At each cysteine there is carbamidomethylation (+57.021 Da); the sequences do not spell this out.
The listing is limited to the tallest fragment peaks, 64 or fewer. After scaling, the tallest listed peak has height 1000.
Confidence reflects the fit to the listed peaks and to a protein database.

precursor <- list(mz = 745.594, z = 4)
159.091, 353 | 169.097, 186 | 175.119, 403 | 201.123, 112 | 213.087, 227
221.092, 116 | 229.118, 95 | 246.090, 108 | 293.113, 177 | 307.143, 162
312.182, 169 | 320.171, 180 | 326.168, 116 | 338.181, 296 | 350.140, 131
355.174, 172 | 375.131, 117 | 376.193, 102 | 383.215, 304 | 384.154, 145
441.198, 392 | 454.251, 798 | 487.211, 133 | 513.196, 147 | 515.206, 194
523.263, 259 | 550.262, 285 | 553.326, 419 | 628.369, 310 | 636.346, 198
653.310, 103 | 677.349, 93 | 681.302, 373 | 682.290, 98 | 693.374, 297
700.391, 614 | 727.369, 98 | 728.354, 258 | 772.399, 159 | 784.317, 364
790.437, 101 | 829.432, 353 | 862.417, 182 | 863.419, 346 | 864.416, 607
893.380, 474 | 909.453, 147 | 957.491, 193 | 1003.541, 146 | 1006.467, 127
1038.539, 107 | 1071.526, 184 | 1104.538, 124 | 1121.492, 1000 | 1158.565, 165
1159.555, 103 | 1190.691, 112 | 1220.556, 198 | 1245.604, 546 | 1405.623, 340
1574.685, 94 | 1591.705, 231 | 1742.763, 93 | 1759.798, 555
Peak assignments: 175.119 y1 +R, 383.215 y3 +AH, 454.251 y4 +A, 553.326 y5 +V, 700.391 y6 +F, 829.432 y7 +E, 957.491 y8 +Q, 1071.526 y9 +N, 1158.565 y10 +S, 1245.604 y11 +S, 1405.623 y12 +C, 1591.705 y13 +W, 1759.798 y15 +PA, 201.123 b2 +SI, 338.181 b3 +H, 550.262 b5 +PD, 681.302 b6 +M, 893.380 b8 +PD, 1006.467 b9 +L, 1121.492 b10 +D, 1220.556 b11 +V, 1574.685 y13-17, 1742.763 y15-17, 320.171 b3-18, 653.310 a6, 169.097 int. PA, 213.087 int. PD, 229.118 int. DL, 355.174 int. PAW, 441.198 int. PDLD, 515.206 int. PAWC, 159.091 imm. W
Call: SIHPDMPDLDVPAWCSSNQEFVAAHR
Assignment confidence: 99%
Modified residues: only the fixed ones | Calculated mass: 2978.3440 Da | Bond coverage: 20 of 25 | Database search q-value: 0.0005 | From protein: WD repeat-containing protein 81 (Wdr81, A0A9J7GD94) | Protein positions: 502-527 | Species: Cricetulus griseus

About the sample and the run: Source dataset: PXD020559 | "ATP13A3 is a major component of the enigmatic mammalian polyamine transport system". The specimen is from Cricetulus griseus. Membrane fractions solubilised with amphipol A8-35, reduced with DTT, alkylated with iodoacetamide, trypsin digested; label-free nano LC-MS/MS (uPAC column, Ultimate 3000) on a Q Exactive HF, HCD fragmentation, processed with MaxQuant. Experimental condition: strain: CHO cells; material: cells; extract: membrane fraction. Proteolysis: trypsin. Instrument = Q Exactive HF. Fragment peaks have been charge-reduced to 1+ wherever their charge could be determined.